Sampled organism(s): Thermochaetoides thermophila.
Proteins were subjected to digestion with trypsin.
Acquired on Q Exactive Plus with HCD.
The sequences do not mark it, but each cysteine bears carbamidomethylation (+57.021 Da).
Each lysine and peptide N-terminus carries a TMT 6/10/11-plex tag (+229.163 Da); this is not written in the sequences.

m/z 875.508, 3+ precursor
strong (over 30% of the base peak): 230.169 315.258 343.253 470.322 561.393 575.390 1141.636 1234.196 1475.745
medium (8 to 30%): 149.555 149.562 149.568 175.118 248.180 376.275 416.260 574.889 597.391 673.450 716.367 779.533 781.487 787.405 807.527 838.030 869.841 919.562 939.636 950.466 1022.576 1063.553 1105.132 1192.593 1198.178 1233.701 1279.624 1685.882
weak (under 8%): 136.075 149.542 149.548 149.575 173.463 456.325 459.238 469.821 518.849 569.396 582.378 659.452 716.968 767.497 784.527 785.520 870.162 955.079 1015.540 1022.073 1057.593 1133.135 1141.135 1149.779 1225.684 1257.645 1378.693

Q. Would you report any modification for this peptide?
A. Modifications to report: none.

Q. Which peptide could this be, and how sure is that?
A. LPAAKPIPVSELYAGQDIQR
Confidence: 99%
Runners-up: none close

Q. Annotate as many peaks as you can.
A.
  136.075 Imm-Y
  175.118 y1
  230.169 cleaved tag
  315.258 a1
  343.253 b1
  416.260 y3
  470.322 b5^2+
  518.849 b6^2+
  575.390 b7^2+
  582.378 b4
  597.391 internal-PAAK
  673.450 b9^2+
  716.367 y6
  716.968 b10^2+
  781.487 b11^2+
  787.405 y7
  807.527 internal-PAAKPI
  838.030 b12^2+
  869.841 p-17^3+
  919.562 b13^2+
  939.636 b5
  950.466 y8
  955.079 b14^2+
  1022.073 y16^2+
  1022.576 y16^2+ isotope
  1057.593 y17^2+
  1063.553 y9
  1105.132 b17^2+
  1141.636 y19^2+
  1149.779 b7
  1192.593 y10
  1279.624 y11
  1378.693 y12
  1475.745 y13
  1685.882 y15

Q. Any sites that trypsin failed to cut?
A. No missed sites.

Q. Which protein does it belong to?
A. BRO domain-containing protein 1 (CTHT_0034070, G0S639, Chaetomium thermophilum), residues 346 to 365.